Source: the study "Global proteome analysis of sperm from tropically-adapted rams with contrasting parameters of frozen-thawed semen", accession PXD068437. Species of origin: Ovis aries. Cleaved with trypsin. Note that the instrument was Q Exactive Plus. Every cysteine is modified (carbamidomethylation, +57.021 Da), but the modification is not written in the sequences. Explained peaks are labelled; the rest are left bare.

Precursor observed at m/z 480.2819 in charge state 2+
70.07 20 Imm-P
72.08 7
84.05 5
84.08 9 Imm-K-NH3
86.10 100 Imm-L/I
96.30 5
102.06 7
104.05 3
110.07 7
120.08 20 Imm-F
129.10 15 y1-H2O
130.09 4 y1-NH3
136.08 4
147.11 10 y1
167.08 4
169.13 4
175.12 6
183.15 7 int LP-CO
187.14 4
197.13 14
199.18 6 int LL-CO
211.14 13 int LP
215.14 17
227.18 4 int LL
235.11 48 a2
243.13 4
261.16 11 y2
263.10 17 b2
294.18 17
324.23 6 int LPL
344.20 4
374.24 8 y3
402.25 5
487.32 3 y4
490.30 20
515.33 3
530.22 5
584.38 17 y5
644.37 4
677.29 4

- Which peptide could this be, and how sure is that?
  DFLPLLNK
Estimated probability: 99%

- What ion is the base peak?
  The annotation at m/z 86.10 is Imm-L/I, which stands for the immonium ion of leucine or isoleucine.

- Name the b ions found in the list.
  b2.